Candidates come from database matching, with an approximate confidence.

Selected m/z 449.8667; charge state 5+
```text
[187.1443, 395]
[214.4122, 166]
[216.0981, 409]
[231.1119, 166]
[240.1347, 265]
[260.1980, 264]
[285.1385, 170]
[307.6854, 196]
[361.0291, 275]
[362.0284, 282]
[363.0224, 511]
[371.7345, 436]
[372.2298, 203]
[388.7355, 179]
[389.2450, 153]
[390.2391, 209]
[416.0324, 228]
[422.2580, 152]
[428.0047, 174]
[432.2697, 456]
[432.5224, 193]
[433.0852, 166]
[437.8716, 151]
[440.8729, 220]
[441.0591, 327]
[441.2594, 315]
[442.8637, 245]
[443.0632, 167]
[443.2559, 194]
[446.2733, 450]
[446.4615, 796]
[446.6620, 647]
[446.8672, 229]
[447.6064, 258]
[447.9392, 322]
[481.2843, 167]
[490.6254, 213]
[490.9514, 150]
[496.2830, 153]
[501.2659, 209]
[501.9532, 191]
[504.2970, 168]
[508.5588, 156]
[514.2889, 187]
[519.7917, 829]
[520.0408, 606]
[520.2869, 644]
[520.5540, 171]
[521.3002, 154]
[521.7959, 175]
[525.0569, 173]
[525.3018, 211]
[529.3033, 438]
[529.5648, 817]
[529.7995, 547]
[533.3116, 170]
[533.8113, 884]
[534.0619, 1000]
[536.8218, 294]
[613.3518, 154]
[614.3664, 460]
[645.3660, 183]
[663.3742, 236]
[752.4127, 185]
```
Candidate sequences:
* TLRKDKTLLRDEKKMEKL: secure
PTMs: none
Molecular formula: C97H177N29O29S
Theoretical neutral mass: 2244.2988 Da
Precursor error: -0.7 ppm
Explained intensity: 33%
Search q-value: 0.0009
Order taken from the database: T1-D5, L9-D11, K17-L18
Peak labels:
- 260.1980: y2
- 389.2450: y3
- 520.2869: y4
- 388.7355: y6++
- 645.3660: y10++
- 501.9532: y12+++
- 614.3664: b5
- 307.6854: b5++
- 371.7345: b6++
- 422.2580: b7++
- 447.6064: b11+++
- 490.6254: b12+++
- 533.3116: b13+++
- 187.1443: a2
- 446.2733: precursor-H2O^5
- 446.4615: precursor-NH3^5
- 501.2659: int. DEKK
- 446.6620: precursor-NH3^5 13C
- 446.8672: precursor-NH3^5 13C2
- 447.9392: b11+++ 13C

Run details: This one is from Homo sapiens. Conditions of this sample: material: blood serum; clinical group: healthy; extract: endogenous peptides (below 10 kDa ultrafiltrate, C18 desalted). There was no protease digestion in this experiment. MS/MS acquired on Q Exactive HF.